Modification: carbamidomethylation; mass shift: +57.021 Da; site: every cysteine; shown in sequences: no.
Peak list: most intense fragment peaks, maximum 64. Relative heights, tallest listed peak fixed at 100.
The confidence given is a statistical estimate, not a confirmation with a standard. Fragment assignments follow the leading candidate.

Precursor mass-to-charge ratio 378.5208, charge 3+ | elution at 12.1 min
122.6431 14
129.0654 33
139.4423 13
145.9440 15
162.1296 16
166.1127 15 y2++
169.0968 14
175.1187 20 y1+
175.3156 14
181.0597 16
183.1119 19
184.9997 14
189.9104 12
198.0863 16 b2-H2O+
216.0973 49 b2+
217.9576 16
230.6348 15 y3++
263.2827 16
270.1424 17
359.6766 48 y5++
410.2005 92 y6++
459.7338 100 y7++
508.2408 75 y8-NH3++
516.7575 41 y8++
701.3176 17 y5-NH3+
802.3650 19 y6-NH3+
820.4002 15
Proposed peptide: TNVTEEERR
How sure: confident, 99%
PTMs: none
Chemical formula: C44H76N16O19
Monoisotopic mass: 1132.5473 Da
Error: -5.9 ppm
Bond coverage: 7 of 8
Precursor neutral mass: 1132.541 Da
Order taken from the database: none

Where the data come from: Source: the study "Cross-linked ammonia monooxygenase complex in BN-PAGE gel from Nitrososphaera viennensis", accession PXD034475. This one is from Nitrososphaera viennensis EN76. Digestion protease: trypsin. Peptides were fragmented with HCD and the spectra were recorded on Q Exactive HF.